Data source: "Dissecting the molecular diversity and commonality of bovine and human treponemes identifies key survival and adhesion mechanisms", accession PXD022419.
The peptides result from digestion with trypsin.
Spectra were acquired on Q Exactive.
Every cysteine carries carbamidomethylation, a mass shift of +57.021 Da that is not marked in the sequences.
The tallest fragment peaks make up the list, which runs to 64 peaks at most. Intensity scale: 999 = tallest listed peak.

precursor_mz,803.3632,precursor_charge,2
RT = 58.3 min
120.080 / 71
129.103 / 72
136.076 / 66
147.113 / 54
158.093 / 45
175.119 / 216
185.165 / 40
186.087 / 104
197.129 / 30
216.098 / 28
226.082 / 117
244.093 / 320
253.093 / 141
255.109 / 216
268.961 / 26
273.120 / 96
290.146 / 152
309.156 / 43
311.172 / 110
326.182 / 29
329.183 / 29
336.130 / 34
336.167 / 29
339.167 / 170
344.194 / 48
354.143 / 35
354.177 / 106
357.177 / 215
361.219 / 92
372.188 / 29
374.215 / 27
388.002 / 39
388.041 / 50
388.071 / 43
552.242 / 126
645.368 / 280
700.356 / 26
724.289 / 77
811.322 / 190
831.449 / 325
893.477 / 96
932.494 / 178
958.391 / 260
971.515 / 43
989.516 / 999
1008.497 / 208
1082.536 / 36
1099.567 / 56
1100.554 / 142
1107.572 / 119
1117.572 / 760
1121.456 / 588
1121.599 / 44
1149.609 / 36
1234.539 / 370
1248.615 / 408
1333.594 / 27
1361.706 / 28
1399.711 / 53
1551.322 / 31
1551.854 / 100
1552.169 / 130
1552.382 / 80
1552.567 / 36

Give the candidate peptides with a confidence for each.
ANSVIYFSGDFDDR, 0.99

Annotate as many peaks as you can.
mz,ion
120.08,immonium F
136.08,immonium Y
158.09,a(2)
175.12,y(1)
186.09,b(2)
255.11,b(3)-H2O
273.12,b(3)
290.15,y(2)
344.19,a(4)
354.18,b(4)-H2O
372.19,b(4)
552.24,y(4)
724.29,y(6)
811.32,y(7)
958.39,y(8)
1121.46,y(9)
1234.54,y(10)
Looks chimeric with: ENLMQGTWGNISVR, charge 2, m/z 802.90; its peaks: b(2) 244.09, b(3) 357.18, y(3) 361.22, y(6) 645.37, y(7) 831.45, y(8) 932.49, y(9) 989.52, y(10) 1117.57, y(11) 1248.62, y(12) 1361.71